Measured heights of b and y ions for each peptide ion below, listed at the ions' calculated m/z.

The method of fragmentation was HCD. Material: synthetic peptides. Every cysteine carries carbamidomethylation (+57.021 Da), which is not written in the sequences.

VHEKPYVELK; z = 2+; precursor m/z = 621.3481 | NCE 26
(147.11,19) "y1"
(237.13,89) "b2"
(260.20,44) "y2"
(366.18,43) "b3"
(389.24,6) "y3"
(488.31,3) "y4"
(491.75,10) "b8^2+"
(494.27,17) "b4"
(548.30,20) "b9^2+"
(571.81,100) "y9^2+"
(748.42,47) "y6"
(853.46,7) "b7"
(876.52,31) "y7"
(982.50,41) "b8"
(1005.56,97) "y8"
(1095.58,21) "b9"

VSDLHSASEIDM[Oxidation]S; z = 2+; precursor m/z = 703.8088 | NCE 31
(106.05,2) "y1"
(187.11,12) "b2"
(253.09,80) "y2"
(302.13,18) "b3"
(320.16,7) "b6^2+"
(368.11,55) "y3"
(399.19,5) "b8^2+"
(415.22,4) "b4"
(463.71,15) "b9^2+"
(481.20,9) "y4"
(520.26,6) "b10^2+"
(552.28,45) "b5"
(577.77,48) "b11^2+"
(639.31,33) "b6"
(651.29,4) "b12^2+"
(710.35,36) "b7"
(797.38,25) "b8"
(926.42,100) "b9"
(1039.51,55) "b10"
(1154.53,71) "b11"

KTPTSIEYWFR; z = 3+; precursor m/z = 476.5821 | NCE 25
(175.12,11) "y1"
(230.15,4) "b2"
(254.64,6) "y3^2+"
(314.69,1) "b6^2+"
(322.19,35) "y2"
(336.17,20) "y4^2+"
(379.21,4) "b7^2+"
(400.69,1) "y5^2+"
(428.25,3) "b4"
(457.23,2) "y6^2+"
(508.27,66) "y3"
(515.28,46) "b5"
(599.80,2) "y9^2+"
(628.37,32) "b6"
(671.33,100) "y4"
(757.41,34) "b7"
(800.37,69) "y5"
(913.46,1) "y6"
(920.47,6) "b8"
(1000.49,1) "y7"
(1101.54,1) "y8"

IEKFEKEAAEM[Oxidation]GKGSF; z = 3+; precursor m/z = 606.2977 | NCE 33
(166.09,74) "y1"
(243.13,96) "b2"
(253.12,23) "y2"
(310.14,8) "y3"
(321.65,5) "y6^2+"
(371.23,9) "b3"
(386.17,7) "y7^2+"
(388.22,3) "b6^2+"
(421.69,8) "y8^2+"
(438.23,23) "y4"
(452.74,14) "b7^2+"
(457.21,4) "y9^2+"
(488.26,17) "b8^2+"
(495.26,73) "y5"
(518.30,21) "b4"
(523.78,7) "b9^2+"
(585.78,29) "y11^2+"
(588.30,7) "b10^2+"
(642.29,57) "y6"
(647.34,18) "b5"
(650.30,28) "y12^2+"
(661.82,12) "b11^2+"
(690.33,7) "b12^2+"
(723.83,100) "y13^2+"
(771.33,31) "y7"
(775.43,6) "b6"
(782.89,4) "b14^2+"
(787.88,91) "y14^2+"
(826.40,6) "b15^2+"
(842.37,29) "y8"
(852.40,41) "y15^2+"
(904.48,3) "b7"
(913.41,27) "y9"
(975.51,7) "b8"
(1042.45,15) "y10"
(1046.55,6) "b9"
(1170.55,8) "y11"
(1175.59,3) "b10"
(1299.59,6) "y12"
(1446.66,4) "y13"

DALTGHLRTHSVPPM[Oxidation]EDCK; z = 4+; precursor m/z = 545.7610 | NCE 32
(147.11,5) "y1"
(187.07,29) "b2"
(300.16,6) "b3"
(307.14,48) "y2"
(397.21,2) "b11^3+"
(398.15,13) "y6^2+"
(401.20,1) "b4"
(422.17,7) "y3"
(430.23,4) "b12^3+"
(446.68,100) "y7^2+"
(462.58,2) "b13^3+"
(494.93,1) "b14^3+"
(551.21,19) "y4"
(551.79,23) "b10^2+"
(593.95,2) "y15^3+"
(595.31,56) "b11^2+"
(627.63,6) "y16^3+"
(644.84,56) "b12^2+"
(665.32,13) "y17^3+"
(689.00,2) "y18^3+"
(693.37,5) "b13^2+"
(698.25,11) "y5"
(795.30,31) "y6"
(890.42,6) "y15^2+"
(892.35,33) "y7"

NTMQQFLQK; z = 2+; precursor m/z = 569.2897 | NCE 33
(147.11,35) "y1"
(216.10,72) "b2"
(275.17,35) "y2"
(347.14,11) "b3"
(388.26,38) "y3"
(396.22,3) "y6^2+"
(461.74,5) "y7^2+"
(475.20,5) "b4"
(535.32,54) "y4"
(603.26,3) "b5"
(663.38,52) "y5"
(750.32,5) "b6"
(791.44,77) "y6"
(922.48,100) "y7"
(1023.53,5) "y8"

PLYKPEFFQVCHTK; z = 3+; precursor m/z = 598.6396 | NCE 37
(147.11,15) "y1"
(211.14,100) "b2"
(248.16,18) "y2"
(364.70,2) "b6^2+"
(385.22,25) "y3"
(438.24,5) "b7^2+"
(460.23,2) "y7^2+"
(511.77,1) "b8^2+"
(533.76,2) "y8^2+"
(545.25,41) "y4"
(599.36,9) "b5"
(644.32,36) "y5"
(646.81,12) "y10^2+"
(710.86,5) "y11^2+"
(772.38,16) "y6"
(824.40,33) "b13^2+"
(875.47,8) "b7"
(919.45,22) "y7"
(1022.53,5) "b8"
(1066.51,13) "y8"
(1195.56,6) "y9"
(1292.61,32) "y10"